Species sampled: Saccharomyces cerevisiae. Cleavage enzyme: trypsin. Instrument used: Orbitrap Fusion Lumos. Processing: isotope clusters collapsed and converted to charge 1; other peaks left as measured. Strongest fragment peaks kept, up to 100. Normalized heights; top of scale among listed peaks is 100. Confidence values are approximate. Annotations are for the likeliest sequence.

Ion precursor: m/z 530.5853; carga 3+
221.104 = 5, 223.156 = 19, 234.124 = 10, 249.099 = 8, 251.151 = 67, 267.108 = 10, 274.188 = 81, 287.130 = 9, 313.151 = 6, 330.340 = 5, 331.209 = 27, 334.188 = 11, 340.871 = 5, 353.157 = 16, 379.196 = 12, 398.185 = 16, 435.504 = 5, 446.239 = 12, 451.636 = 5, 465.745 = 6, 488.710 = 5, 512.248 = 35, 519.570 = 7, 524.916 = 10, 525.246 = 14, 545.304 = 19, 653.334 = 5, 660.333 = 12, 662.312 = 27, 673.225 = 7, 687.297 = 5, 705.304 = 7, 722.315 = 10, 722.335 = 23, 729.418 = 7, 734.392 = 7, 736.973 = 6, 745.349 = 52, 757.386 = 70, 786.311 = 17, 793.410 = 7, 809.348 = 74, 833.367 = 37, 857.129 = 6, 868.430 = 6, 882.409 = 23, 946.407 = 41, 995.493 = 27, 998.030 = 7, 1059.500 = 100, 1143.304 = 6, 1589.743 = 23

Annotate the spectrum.
287.130 b5-H2O++, 331.209 y3, 353.157 b3, 379.196 y7++, 446.239 y4, 524.916 prec-NH3+++, 525.246 prec-NH3+++ isotope, 545.304 y5, 660.333 y6, 687.297 b6-H2O, 705.304 b6, 757.386 y7, 833.367 b7, 1589.743 prec

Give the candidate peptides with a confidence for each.
HNTHTNQPDVDVGR 99%

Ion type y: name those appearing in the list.
y3, y4, y5, y6 and y7.

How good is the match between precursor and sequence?
The calculated value is m/z 530.5854, and the resulting error is -0.1 ppm.

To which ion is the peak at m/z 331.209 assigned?
The signal at m/z 331.209 corresponds to y3, namely the last 3 residues (VGR), charge 1+.

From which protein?
Verprolin (VRP1, P37370), residues 741 to 754.